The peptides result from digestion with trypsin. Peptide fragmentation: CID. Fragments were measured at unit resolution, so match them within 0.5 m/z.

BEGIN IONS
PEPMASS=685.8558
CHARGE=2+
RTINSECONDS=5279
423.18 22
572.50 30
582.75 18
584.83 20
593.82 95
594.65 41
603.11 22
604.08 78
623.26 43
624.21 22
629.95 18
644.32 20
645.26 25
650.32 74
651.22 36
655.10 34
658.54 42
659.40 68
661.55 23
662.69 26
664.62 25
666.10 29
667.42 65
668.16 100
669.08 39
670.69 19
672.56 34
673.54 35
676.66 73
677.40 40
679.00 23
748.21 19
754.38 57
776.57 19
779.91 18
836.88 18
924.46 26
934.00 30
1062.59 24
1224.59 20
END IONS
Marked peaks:
423.18 → y3
623.26 → y5
754.38 → y6
924.46 → y8
593.82 → y10 2+
650.32 → y11 2+
748.21 → b7
1224.59 → b11
584.83 → y10-H2O 2+
676.66 → precursor-H2O 2+
624.21 → y5 iso1
Rank 1: ALM[+15.9949]DGLMSLIYK (prob. 0.98)
Formula: C61H103N13O18S2
Monoisotopic mass: 1369.6985 Da
Intensity explained: 32%
Backbone bonds with an ion: 7 of 11
Precursor neutral mass: 1369.697 Da